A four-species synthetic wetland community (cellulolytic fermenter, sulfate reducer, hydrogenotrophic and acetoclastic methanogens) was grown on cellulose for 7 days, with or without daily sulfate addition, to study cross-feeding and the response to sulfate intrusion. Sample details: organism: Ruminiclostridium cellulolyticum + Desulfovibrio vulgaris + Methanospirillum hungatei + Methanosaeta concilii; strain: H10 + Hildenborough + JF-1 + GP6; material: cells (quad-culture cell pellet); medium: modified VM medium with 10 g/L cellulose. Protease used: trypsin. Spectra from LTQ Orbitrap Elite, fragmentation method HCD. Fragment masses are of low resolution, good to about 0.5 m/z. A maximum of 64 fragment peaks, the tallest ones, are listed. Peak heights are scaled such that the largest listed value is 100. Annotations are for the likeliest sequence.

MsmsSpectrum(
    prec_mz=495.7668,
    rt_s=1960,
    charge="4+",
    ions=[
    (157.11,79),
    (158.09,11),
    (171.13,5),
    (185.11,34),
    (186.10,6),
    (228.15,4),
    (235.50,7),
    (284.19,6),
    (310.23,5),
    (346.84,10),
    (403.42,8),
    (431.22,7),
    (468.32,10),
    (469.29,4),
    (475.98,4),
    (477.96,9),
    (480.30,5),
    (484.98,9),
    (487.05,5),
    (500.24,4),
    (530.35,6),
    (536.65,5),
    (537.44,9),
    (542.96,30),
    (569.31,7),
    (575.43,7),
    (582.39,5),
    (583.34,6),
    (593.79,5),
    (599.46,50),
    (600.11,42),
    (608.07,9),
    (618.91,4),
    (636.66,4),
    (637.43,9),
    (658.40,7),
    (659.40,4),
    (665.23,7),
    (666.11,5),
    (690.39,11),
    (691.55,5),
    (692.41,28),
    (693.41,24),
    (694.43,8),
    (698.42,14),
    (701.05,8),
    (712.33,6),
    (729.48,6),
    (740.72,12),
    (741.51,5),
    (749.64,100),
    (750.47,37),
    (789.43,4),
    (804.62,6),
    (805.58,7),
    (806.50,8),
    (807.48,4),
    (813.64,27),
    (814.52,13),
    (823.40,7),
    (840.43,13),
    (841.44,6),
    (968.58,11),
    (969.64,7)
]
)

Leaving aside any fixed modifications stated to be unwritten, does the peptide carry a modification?
No, nothing to report.

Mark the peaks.
310.23  y2
468.32  y4
583.34  y5
712.33  y6
840.43  y7
968.58  y8
484.98  y8(2+)
608.07  y10(2+)
701.05  y12(2+)
749.64  y13(2+)
813.64  y14(2+)
542.96  y14(3+)
637.43  y17(3+)
185.11  b2
823.40  y7-NH3
690.39  b13-H2O(2+)
157.11  a2
228.15  a3
469.29  y4 isotope
841.44  y7 isotope
969.64  y8 isotope

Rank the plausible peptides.
AIAVKPADFVKQEDGTYK
Probability correct: 0.99

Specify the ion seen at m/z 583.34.
At m/z 583.34: y5, corresponding to the last 5 residues (DGTYK), charge 1+.